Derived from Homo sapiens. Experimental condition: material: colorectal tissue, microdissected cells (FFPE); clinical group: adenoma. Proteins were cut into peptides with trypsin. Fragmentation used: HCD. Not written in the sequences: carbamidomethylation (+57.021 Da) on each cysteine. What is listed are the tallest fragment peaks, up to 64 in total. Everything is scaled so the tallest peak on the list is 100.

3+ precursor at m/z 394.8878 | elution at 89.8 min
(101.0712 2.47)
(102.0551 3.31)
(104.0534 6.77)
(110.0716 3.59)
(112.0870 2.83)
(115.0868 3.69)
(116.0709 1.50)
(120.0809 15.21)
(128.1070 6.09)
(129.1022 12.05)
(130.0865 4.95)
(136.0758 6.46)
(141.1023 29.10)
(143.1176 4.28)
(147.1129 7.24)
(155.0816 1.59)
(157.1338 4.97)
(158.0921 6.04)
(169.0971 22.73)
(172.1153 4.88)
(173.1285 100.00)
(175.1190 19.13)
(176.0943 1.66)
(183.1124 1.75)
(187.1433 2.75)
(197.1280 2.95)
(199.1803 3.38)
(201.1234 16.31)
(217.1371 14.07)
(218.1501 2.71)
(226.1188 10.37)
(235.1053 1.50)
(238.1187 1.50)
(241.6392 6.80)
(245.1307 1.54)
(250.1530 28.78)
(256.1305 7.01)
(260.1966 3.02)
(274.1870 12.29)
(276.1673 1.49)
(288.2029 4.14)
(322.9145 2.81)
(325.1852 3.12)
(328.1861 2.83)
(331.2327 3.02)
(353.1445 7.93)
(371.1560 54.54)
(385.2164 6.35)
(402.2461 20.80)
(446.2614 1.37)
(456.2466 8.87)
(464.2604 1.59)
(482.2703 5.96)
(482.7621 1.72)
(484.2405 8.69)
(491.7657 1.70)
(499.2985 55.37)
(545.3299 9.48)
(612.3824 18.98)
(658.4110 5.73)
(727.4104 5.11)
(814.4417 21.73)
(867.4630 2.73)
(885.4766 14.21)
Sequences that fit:
#1 SIPASDLPQVR (0.99)
Mods: none
Formula: C51H87N15O17
Precursor error: +1.0 ppm
Source protein: Unconventional myosin-Id (MYO1D, O94832)
Location: 791-801
Neutral mass: 1181.642 Da
Stretches of unproven order: S1-I2
Labelled peaks:
ion	m/z
immonium Q	101.0712
immonium R-NH3	112.0870
int PA-CO	141.1023
y1-NH3+	158.0921
int PA	169.0971
a2+	173.1285
y1+	175.1190
b2-H2O+	183.1124
b2+	201.1234
int PQ	226.1188
int PAS-H2O	238.1187
y4-NH3++	241.6392
y4++	250.1530
int PAS	256.1305
y2+	274.1870
int PQV	325.1852
int PASD	371.1560
y3-NH3+	385.2164
y3+	402.2461
b5+	456.2466
y4-NH3+	482.2703
y9-H2O++	482.7621
int PASDL	484.2405
y9++	491.7657
y4+	499.2985
y5+	612.3824
y6+	727.4104
y7+	814.4417
y8-H2O+	867.4630
y8+	885.4766